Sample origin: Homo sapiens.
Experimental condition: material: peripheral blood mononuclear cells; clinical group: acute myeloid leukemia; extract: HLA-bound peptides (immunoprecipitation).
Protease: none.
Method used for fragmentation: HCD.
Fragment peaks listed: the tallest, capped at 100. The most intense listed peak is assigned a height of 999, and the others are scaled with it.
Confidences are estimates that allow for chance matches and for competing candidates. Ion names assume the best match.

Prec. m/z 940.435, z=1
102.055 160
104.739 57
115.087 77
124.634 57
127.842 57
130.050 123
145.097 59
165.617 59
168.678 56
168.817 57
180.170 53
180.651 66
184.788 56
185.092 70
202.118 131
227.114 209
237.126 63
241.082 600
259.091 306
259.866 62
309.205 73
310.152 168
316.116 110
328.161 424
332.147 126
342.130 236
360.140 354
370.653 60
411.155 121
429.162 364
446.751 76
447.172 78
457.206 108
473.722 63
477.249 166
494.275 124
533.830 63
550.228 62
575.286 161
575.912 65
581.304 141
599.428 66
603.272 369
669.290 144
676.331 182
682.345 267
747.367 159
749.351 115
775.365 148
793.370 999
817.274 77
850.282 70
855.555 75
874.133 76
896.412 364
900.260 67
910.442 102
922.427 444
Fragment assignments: 237.13: y2 +AF, 494.28: y4 +RT, 581.30: y5 +S, 682.35: y6 +T, 130.05: b1 +[+42.0106]-S, 259.09: b2 +E, 360.14: b3 +T, 447.17: b4 +S, 603.27: b5 +R, 775.37: b7 +TA, 477.25: y4-NH3, 793.37: y7-H2O, 429.16: b4-H2O, 102.06: a1, 332.15: a3, 747.37: a7, 922.43: prec-H2O
Proposed sequence: [+42.0106]-SETSRTAF
Assignment confidence: very high
PTMs: acetylation on the N-terminus
Molecular formula: C39H61N11O16
Backbone bonds with an ion: 7 of 7
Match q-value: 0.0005
Precursor neutral mass: 939.428 Da